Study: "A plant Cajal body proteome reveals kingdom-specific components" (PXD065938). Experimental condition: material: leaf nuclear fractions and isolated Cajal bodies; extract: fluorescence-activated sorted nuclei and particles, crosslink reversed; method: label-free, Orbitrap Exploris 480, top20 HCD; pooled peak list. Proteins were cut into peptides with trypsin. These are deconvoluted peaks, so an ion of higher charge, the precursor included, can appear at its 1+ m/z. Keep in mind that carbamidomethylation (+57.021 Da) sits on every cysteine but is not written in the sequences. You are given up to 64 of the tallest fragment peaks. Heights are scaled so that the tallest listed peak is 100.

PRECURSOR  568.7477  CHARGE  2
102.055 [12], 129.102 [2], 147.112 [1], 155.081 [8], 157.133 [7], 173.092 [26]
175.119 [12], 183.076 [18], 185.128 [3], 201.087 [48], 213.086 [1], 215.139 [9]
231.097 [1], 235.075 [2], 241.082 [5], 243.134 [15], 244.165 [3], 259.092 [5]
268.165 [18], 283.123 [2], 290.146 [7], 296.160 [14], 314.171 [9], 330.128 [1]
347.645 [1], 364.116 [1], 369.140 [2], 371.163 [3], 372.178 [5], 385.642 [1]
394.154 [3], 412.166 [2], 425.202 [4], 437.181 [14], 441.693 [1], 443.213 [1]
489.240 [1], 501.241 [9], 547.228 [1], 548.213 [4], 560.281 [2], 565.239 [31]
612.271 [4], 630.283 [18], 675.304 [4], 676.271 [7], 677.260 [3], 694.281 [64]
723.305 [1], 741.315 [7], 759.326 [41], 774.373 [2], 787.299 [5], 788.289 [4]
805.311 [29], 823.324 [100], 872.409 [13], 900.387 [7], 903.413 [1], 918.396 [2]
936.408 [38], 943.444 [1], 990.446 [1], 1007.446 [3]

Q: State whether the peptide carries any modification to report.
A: Yes. To be listed: deamidation on Q4 and oxidation on M7.

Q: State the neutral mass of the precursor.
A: By the relation M = (m/z − 1.00728) × 2, M is 1135.481 Da.

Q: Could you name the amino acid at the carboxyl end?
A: Arginine (R).

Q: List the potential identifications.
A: EAIQ[+0.9840]EQM[+15.9949]DR
Match probability: 99%
Could also be: none

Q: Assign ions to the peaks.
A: y1+ = 175.12 | y2+ = 290.15 | y3+ = 437.18 | y4+ = 565.24 | y4++ = 283.12 | y5+ = 694.28 | y5++ = 347.65 | y6+ = 823.32 | y6++ = 412.17 | y7+ = 936.41 | y8+ = 1007.45 | b2+ = 201.09 | b3+ = 314.17 | b4+ = 443.21 | y4-CH4SO+ = 501.24 | y4-H2O+ = 547.23 | y4-NH3+ = 548.21 | y5-CH4SO+ = 630.28 | y5-H2O+ = 676.27 | y5-NH3+ = 677.26 | y6-CH4SO+ = 759.33 | y6-H2O+ = 805.31 | y7-CH4SO+ = 872.41 | y7-H2O+ = 918.40 | y8-CH4SO+ = 943.44 | b2-H2O+ = 183.08 | b3-H2O+ = 296.16 | b4-H2O+ = 425.20 | a1+ = 102.06 | a2+ = 173.09 | internal AI-CO = 157.13 | internal AI = 185.13 | internal IQ[+0.9840]-CO = 215.14 | internal Q[+0.9840]E-CO = 231.10 | internal Q[+0.9840]E-H2O = 241.08 | internal IQ[+0.9840] = 243.13 | internal Q[+0.9840]E = 259.09 | internal IQ[+0.9840]E = 372.18

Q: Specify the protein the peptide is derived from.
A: ATP synthase subunit alpha, chloroplastic (atpA, Q3C1H4, Nicotiana sylvestris), residues 492 to 500; it is shared, with other genes numbering 1.

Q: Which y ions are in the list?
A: y1, y2, y3, y4, y5, y6, y7 and y8.

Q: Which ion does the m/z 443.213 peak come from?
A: The ion observed at m/z 443.213 is b4+. It represents the first 4 residues (EAIQ), charge 1+.